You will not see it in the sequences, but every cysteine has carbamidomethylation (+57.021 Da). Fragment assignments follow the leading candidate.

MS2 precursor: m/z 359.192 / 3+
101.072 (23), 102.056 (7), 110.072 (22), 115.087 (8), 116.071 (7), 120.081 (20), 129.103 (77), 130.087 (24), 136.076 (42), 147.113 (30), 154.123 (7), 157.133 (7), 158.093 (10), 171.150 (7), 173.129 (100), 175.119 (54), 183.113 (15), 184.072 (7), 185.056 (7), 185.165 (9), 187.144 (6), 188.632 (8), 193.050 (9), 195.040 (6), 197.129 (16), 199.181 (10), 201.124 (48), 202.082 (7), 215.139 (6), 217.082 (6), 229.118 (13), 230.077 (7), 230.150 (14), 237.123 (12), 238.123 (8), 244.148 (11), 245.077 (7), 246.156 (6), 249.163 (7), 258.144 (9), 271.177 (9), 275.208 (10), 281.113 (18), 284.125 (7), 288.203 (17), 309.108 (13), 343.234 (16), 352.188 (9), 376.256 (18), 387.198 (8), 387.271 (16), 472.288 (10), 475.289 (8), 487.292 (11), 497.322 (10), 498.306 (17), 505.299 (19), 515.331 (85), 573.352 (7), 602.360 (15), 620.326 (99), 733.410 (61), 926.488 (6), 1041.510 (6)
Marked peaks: 147.11 [y1], 275.21 [y2], 376.26 [y3], 188.63 [y3(2+)], 505.30 [y4], 620.33 [y5], 733.41 [y6], 230.08 [b2], 129.10 [y1-H2O], 130.09 [y1-NH3], 487.29 [y4-H2O], 244.15 [y4-H2O(2+)], 202.08 [a2], 102.06 [imm. E]
Possible identities:
#1 NDILDETKK, 99%
Mods: none | Share of listed intensity explained: 33% | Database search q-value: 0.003 | Source protein: Cilia- and flagella-associated protein 36 (Tb10.70.1130, Q38B23) | Position in protein: 425-433 | Species: Trypanosoma brucei | Observed mass: 1074.554 Da

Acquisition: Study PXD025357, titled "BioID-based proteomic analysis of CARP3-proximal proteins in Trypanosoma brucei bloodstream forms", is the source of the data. Sample species: Trypanosoma brucei. Conditions of this sample: material: cells; time: bloodstream form. The proteins underwent trypsin digestion. Run on Q Exactive. Processing: isotope clusters collapsed and converted to charge 1; other peaks left as measured.